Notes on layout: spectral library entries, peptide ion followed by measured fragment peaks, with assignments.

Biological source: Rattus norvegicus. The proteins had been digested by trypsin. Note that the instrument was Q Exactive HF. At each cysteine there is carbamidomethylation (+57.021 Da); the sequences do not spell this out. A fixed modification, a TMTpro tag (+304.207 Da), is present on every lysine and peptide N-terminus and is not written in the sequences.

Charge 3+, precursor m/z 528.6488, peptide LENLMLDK
169.134 1
172.115 1
183.113 1
201.124 1 int. LD-28
217.137 6 int. LM-28
226.082 2 int. EN-18
229.118 2 int. LD
230.170 3
233.180 3
244.093 1 int. EN
245.132 2 int. LM
256.145 1
305.215 6 intact tag
387.738 1
388.289 2
390.304 3 a1
404.283 2
418.298 15 b1
450.316 1
451.320 26 y1
475.320 3
499.299 4
519.346 1 a2
547.341 22 b2
565.344 2
566.347 48 y2
574.389 3
633.389 7 a3
654.394 1
660.381 4
661.384 100 b3
678.429 1
679.431 35 y3
703.431 4
746.473 17 a4
773.466 2
774.468 55 b4
782.431 1
783.432 2
810.471 7 y4
877.513 2 a5
879.483 2
888.481 1 b5-17
905.508 10 b5
Probability correct: 99%

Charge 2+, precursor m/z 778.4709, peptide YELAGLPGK
110.071 2
120.081 2
136.076 1 Y immonium
175.119 1
179.170 1
230.170 8
232.177 2
233.180 6
305.215 9 intact tag
323.225 2
373.221 1
376.231 1
388.289 3
440.283 6 a1
444.259 2
445.258 5
448.270 2
449.271 3
451.320 13 y1
468.278 14 b1
508.341 4 y2
562.353 1
569.326 4 a2
580.362 3
587.384 1 y3-18
597.321 26 b2
605.323 4
605.394 100 y3
682.410 5 a3
710.405 25 b3
718.479 7 y4
752.357 1
753.446 2 a4
763.418 2
767.429 1
775.500 17 y5
781.442 25 b4
796.427 1
838.463 24 b5
839.466 27
846.537 13 y6
923.552 7 a6
924.556 11
951.548 19 b6
952.551 27
959.622 3 y7
960.625 4
1019.462 1
1067.464 1
1070.654 1 y8-18
1083.460 2
1088.667 5 y8
1105.622 1 b8
1251.728 3
1324.763 3
1327.773 2
1377.786 3
1381.796 2
1395.800 29
1399.813 44
1537.927 2
1556.938 67
Probability correct: 99%

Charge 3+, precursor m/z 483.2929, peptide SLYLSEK
110.071 38
120.081 37
136.076 63 Y immonium
175.119 14
181.097 7
185.165 8
189.087 10
216.098 6
230.170 11
233.180 7
305.215 42 intact tag
323.225 11
360.199 8
362.236 21
388.289 24
392.247 26 b1
404.282 10
405.731 9
420.242 6
440.283 8
447.231 56
451.320 91 y1
465.281 11
477.336 11 a2
487.322 10 b2-18
493.277 70
505.331 74 b2
508.342 7
533.325 6
543.311 19
560.315 67
562.352 13 y2-18
564.404 8
580.363 21 y2
645.372 6
647.352 9
656.394 9
659.384 61
663.383 7
667.395 38 y3
668.395 100 b3
673.367 54
691.376 42
744.440 15
758.452 18
762.452 9
772.436 8
781.476 11 b4
790.446 25
811.457 27
852.543 16
859.500 7
889.511 7
924.538 11
937.633 6
995.526 6
997.710 6
1034.650 7
1080.672 6
1152.652 41
1256.624 8
1278.789 18
1289.699 7
1415.751 13
Probability correct: 99%

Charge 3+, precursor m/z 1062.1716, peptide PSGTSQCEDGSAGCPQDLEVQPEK
115.086 3
198.123 2 int. PQ-28
201.123 2
226.118 9 int. PQ
230.170 2
305.214 3 intact tag
324.119 2
341.145 26 int. PQD
358.159 2 int. DLE
388.288 2
426.235 4
451.320 15 y1
454.230 7 int. PQDL
489.299 4 b2
501.176 3 int. CPQD
546.321 3 b3
555.276 3
562.352 3 y2-18
566.244 2
580.363 7 y2
583.272 13 int. PQDLE
647.369 9 b4
654.346 2
659.405 2 y3-18
676.413 4
677.415 100 y3
682.341 6 int. PQDLEV
716.390 2 b5-18
734.401 6 b5
787.463 12 y4-18
788.448 19 y4-17
805.474 15 y4
810.399 5
834.464 2 a6
844.448 4 b6-18
862.459 16 b6
904.542 12 y5
931.480 2
994.495 2 a7
1015.569 2 y6-18
1022.489 9 b7
1033.585 8 y6
1060.523 2
1146.669 3 y7
1151.532 8 b8
1248.547 2 b9-18
1261.696 3 y8
1266.559 12 b9
1323.582 6 b10
1374.589 2
1382.617 2 a11
1392.602 6 b11-18
1410.613 9 b11
1435.644 2
1463.639 5 b12-18
1469.793 4 y10-17
1481.650 7 b12
1486.807 8 y10
1520.662 3 b13-18
1538.673 6 b13
1607.693 2
1670.706 4 a14
1680.686 3 b14-18
1698.701 10 b14
Probability correct: 99%